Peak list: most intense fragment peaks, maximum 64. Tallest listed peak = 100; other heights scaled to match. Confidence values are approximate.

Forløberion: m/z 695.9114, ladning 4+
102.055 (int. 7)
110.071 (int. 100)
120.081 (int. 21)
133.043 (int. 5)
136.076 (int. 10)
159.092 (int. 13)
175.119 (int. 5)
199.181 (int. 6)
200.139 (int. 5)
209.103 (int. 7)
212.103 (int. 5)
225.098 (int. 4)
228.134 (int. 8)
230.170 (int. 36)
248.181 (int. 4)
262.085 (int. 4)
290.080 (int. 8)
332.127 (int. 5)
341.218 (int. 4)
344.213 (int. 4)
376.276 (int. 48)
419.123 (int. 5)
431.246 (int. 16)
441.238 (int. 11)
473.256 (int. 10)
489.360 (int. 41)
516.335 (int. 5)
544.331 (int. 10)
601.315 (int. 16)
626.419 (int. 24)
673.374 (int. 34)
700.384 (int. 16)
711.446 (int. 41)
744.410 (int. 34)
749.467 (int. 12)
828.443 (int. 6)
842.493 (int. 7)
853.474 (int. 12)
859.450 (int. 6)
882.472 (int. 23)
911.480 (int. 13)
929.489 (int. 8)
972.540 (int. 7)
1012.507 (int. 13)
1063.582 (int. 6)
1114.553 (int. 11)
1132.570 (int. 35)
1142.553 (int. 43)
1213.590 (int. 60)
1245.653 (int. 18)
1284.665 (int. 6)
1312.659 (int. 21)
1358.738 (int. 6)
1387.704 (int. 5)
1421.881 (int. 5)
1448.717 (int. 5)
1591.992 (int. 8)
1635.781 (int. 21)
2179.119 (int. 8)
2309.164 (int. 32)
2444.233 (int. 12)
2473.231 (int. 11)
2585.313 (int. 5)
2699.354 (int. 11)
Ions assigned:
* 175.119 = y1 +R
* 749.467 = y7
* 1421.881 = y11
* 711.446 = y11++
* 1591.992 = y13 +GI
* 473.256 = b3 +[TMT6plex]-GAN[Deamidated]
* 601.315 = b5 +AG
* 700.384 = b6 +V
* 828.443 = b7 +Q
* 929.489 = b8 +T
* 911.480 = b8-H2O
* 120.081 = immonium F
* 230.170 = whole tag
ID: [TMT6plex]-GAN[Deamidated]AGVQTFLGIPFAK[TMT6plex]PPLGPLR (0.85) / none of these (0.15)
PTMs: a TMT 6/10/11-plex tag on the N-terminus, deamidation on N3 and a TMT 6/10/11-plex tag on K16
Chemical formula: C125[13C]8H212N30[15N]2O32
Monoisotopic mass: 2779.6155 Da
Precursor mass error: +0.4 ppm
Matched intensity: 20%
Backbone bonds with an ion: 9 of 22
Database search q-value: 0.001
Protein's organism: Homo sapiens
Order not fixed by the main ion series: G1-N3, A4-G5, F9-L10, G11-I12, P13-K16, P17-L22

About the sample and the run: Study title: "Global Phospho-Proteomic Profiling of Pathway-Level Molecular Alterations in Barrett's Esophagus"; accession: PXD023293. Organism(s): Homo sapiens. Experimental condition: material: esophageal biopsy; multiplexed: Barrett's esophagus, paired adjacent normal and non-Barrett's control biopsies. The proteins had been digested by trypsin. The measurements were made on Q Exactive HF-X. Peaks come from MaxQuant's processed lists, in which most multiply charged fragments are given as 1+.